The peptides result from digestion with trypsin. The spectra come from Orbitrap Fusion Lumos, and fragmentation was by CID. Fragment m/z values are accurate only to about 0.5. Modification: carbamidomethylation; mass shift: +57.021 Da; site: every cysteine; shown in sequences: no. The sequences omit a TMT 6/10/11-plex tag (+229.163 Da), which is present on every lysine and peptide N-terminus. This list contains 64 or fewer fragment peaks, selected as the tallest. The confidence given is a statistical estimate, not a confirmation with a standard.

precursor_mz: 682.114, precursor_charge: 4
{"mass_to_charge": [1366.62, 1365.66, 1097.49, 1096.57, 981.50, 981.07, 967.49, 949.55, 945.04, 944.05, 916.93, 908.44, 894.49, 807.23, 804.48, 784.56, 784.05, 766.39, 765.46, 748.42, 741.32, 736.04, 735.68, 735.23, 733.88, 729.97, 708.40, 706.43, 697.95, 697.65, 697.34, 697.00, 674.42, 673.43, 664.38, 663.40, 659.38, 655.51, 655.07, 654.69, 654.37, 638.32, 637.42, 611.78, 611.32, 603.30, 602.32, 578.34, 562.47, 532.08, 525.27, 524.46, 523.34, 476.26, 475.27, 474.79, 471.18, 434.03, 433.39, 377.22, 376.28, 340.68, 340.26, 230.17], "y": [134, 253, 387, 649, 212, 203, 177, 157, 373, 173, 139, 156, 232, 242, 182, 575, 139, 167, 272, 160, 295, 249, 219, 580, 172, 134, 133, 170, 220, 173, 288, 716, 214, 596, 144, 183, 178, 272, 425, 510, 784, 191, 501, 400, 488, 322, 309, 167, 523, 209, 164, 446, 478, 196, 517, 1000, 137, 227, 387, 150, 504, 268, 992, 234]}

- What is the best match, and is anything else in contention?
  MDAQEHKLCLFEGANFK, very strong, 99%

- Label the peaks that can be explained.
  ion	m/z
b12 3+	654.37
b13 3+	673.43
b15 3+	735.23
b10 3+	562.47
y1	376.28
y3	637.42
y2	523.34
b8-H2O 2+ or b14 3+	697.34
y5	765.46
y6	894.49
b12 2+	981.50
y3 isotope	638.32
b5	804.48
b8 2+	706.43
y5 isotope	766.39
y5-NH3	748.42
y1 isotope	377.22
b11 2+	916.93
b6 2+	471.18
y4	708.40

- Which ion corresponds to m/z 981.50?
  At m/z 981.50 the ion is b12 2+, which denotes the first 12 residues (MDAQEHKLCLFE), charge 2+.

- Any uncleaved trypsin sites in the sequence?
  1 left uncut: after K7.